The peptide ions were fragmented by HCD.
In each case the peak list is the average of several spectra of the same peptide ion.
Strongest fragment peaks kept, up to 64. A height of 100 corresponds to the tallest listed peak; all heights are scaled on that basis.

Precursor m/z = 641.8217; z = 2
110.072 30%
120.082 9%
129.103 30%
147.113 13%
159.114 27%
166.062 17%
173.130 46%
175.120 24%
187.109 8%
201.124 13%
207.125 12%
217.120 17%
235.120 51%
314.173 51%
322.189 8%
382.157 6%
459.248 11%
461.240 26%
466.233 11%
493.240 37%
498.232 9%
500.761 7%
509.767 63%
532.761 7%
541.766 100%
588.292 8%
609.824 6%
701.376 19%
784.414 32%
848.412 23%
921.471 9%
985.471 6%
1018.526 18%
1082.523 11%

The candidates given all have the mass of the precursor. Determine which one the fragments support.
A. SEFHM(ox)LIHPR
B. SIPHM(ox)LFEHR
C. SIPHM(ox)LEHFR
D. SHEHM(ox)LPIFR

Chosen: C (SIPHM(ox)LEHFR). The b and y ions that match come to 1 for A, 9 for B, 11 for C and 2 for D.

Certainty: very high
Identified fragments: y1 (175.12) | y2 (322.19) | y3 (459.25) | y4 (588.29) | y5 (701.38) | y6 (848.41) | y7 (985.47) | y7²⁺ (493.24) | y8 (1082.52) | y8²⁺ (541.77) | b2 (201.12) | y6-CH4SO (784.41) | y7-CH4SO (921.47) | y7-CH4SO²⁺ (461.24) | y8-CH4SO (1018.53) | y8-CH4SO²⁺ (509.77) | y8-H2O²⁺ (532.76) | a2 (173.13) | p-CH4SO²⁺ (609.82) | internal PH-CO (207.13) | internal PH (235.12) | internal PHM(ox) (382.16) | immonium H (110.07) | immonium F (120.08)